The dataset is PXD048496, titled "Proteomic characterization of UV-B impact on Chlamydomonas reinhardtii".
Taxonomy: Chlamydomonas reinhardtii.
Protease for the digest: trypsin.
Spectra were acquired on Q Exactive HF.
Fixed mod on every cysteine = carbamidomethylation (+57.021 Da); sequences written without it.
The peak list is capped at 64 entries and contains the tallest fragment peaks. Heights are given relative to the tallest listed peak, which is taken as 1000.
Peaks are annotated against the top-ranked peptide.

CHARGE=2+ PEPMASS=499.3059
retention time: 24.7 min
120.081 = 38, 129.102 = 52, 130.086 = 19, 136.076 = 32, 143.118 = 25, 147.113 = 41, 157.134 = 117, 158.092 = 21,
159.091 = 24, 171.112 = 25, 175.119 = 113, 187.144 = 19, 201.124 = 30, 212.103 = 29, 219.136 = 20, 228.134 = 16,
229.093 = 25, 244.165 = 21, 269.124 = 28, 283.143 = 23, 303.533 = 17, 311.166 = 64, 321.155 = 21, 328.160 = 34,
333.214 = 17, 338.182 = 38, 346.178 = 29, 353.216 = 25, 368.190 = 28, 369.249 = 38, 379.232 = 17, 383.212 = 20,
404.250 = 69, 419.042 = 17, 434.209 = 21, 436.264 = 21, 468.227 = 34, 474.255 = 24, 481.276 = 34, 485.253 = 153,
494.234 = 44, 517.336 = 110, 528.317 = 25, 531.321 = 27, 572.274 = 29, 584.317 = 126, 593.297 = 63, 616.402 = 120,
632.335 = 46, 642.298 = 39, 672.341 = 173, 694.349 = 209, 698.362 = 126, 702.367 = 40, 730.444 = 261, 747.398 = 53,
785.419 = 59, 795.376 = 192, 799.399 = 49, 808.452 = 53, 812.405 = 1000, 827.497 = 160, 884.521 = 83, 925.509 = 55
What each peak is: {"y1+ +K": 147.113, "y3+ +SV": 333.214, "y4+ +A": 404.250, "y5+ +I": 517.336, "y6+ +V": 616.402, "y7+ +N": 730.444, "y8+ +P": 827.497, "y9+ +G": 884.521, "b2+ +LG": 171.112, "b5+ +PNV": 481.276, "y1-H2O+": 129.102, "y1-NH3+": 130.086, "a2+": 143.118, "internal-GPN": 269.124, "internal-GPNV": 368.190}
Candidates, best first:
- LGPNVIASVK 99%
Monoisotopic mass: 996.5968 Da | Matched intensity: 23% | Backbone bonds with an ion: 8 of 9 | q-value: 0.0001 | Source protein: FAD-binding FR-type domain-containing protein (CHLRE_09g401515v5, A0A2K3DF08) | Protein positions: 68-77 | Protein's organism: Chlamydomonas reinhardtii | Precursor neutral mass: 996.597 Da | Stretches of unproven order: S8-V9